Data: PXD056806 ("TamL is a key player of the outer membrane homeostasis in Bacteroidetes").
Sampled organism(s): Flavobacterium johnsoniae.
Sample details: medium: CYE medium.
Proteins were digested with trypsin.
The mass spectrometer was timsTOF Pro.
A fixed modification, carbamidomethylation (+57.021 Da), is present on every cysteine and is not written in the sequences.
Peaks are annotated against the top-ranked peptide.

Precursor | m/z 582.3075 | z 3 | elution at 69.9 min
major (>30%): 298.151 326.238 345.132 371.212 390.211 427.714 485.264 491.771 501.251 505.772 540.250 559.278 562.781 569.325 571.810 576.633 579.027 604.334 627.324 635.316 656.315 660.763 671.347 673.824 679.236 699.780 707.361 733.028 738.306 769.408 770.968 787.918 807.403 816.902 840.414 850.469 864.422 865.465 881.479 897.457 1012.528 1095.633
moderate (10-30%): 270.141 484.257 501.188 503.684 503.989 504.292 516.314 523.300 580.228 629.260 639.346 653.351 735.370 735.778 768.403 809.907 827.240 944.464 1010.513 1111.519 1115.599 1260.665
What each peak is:
ion	m/z
y3	390.211
y5	604.334
y6	735.370
y7	864.422
y10	1260.665
y13 2+	787.918
b5	485.264
b6	671.347
b7	768.403
b8	881.479
b9	1010.513
b9 2+	505.772
y14-H2O 2+	807.403
b6-H2O	653.351
b10-NH3 2+	562.781
prec-NH3 3+	576.633
Top hit: IGDAKWPIEMTLTNR [confident]
Modified residues: none
Intensity explained: 29%
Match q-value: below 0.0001
Stretches of unproven order: I1-G2, D3-K5, T11-L12, T13-R15